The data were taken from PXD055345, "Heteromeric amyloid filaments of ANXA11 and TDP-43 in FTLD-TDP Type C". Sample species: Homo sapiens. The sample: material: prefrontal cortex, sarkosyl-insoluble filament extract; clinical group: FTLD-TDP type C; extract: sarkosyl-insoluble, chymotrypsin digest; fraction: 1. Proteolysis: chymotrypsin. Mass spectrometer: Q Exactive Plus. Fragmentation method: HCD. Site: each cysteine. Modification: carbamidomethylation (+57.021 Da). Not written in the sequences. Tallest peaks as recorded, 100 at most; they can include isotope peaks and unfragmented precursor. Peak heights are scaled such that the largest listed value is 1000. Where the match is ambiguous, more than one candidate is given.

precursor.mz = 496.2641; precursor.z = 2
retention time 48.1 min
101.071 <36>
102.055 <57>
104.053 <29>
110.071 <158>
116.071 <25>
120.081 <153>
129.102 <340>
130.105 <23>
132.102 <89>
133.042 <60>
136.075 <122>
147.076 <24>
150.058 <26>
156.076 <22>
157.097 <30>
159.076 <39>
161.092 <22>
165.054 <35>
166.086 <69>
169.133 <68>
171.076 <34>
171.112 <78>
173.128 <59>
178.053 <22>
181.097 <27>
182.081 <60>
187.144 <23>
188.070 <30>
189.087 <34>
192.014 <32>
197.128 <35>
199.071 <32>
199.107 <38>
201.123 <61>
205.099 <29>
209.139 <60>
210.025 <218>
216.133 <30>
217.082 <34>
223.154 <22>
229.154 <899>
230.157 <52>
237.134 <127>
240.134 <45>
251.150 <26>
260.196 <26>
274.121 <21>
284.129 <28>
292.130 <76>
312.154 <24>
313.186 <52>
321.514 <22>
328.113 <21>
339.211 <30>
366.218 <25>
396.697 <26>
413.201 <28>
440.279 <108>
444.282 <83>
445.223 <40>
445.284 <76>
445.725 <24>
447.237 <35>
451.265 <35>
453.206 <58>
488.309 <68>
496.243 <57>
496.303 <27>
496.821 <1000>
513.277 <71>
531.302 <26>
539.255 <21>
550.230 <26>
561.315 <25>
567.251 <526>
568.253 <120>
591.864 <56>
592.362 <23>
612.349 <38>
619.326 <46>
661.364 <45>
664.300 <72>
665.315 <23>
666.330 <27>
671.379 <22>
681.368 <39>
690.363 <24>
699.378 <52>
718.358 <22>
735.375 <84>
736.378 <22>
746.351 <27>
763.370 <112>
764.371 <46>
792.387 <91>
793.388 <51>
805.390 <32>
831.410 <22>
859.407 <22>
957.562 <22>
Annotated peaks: y1 at 132.102 | y2 at 229.154 | b2 at 237.134 | b4 at 453.206 | b5 at 567.251 | b5 2+ at 284.129 | b6 at 664.300 | b7 at 763.370 | b5-NH3 at 550.230 | b7-NH3 at 746.351 | a2 at 209.139 | a5 at 539.255 | a7 at 735.375 | Imm-E at 102.055 | Imm-H at 110.071 | y2 isotope at 230.157 | b5 isotope at 568.253 | a7 isotope at 736.378 | b7 isotope at 764.371
Plausible peptides:
1) HVSENPVPL 99%
Formula: C44H70N12O14 | Mass error: +0.2 ppm | Bond coverage: 6 of 8 | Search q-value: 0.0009 | From protein: Leucine-rich repeat-containing protein 47 (LRRC47, Q8N1G4) | Position in protein: 313-321 | Residues the ladder does not order: H1-V2, S3-E4